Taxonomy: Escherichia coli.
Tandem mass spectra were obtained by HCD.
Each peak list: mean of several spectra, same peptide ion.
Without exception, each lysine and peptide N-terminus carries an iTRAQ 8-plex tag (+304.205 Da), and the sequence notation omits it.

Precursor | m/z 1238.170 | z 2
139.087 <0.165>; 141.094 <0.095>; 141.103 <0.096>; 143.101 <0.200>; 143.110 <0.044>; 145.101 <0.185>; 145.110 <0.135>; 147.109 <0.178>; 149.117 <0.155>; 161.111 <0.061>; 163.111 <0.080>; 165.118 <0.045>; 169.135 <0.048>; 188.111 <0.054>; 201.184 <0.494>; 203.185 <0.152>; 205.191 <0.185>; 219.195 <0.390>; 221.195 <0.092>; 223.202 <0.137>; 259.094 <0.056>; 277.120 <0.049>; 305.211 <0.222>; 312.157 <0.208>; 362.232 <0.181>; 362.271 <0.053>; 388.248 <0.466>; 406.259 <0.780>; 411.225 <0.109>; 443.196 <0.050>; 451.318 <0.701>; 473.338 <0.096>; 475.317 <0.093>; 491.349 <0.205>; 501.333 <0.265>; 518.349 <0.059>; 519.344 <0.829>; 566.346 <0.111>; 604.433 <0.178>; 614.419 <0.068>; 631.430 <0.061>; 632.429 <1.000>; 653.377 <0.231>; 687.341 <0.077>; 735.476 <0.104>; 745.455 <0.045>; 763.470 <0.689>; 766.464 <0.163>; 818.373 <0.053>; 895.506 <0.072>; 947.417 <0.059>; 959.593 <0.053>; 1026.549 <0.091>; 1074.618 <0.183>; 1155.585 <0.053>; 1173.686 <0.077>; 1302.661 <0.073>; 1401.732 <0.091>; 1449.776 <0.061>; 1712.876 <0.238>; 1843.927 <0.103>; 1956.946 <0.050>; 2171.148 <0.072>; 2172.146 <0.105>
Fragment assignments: 451.318 is y1 +K | 566.346 is y2 +D | 653.377 is y3 +S | 766.464 is y4 +L | 895.506 is y5 +E | 1026.549 is y6 +M | 1155.585 is y7 +E | 1302.661 is y8 +F | 1401.732 is y9 +V | 1712.876 is y12 +PVD | 1843.927 is y13 +M | 406.259 is b1 +T | 519.344 is b2 +I | 632.429 is b3 +I | 763.470 is b4 +M | 959.593 is b6 +PV | 1074.618 is b7 +D | 1173.686 is b8 +V | 501.333 is b2-18 | 614.419 is b3-18 | 745.455 is b4-18 | 491.349 is a2 | 604.433 is a3 | 735.476 is a4 | 277.120 is internal-FE | 312.157 is internal-PVD | 411.225 is internal-PVDV | 443.196 is internal-MPVD | 687.341 is internal-PVDVFE | 305.211 is whole tag
Likeliest peptide: TIIMPVDVFEMELSDK - 99%
Modifications: only the fixed ones; Elemental formula: C97[13C]14H183N23[15N]2O33S2; Calculated mass: 2474.3262 Da; Intensity explained: 61%; Bond coverage: 14 of 15; Source protein: Universal stress protein UP12 (uspG, P39177); Taxon: Escherichia coli; Order not shown by the fragments: P5-V6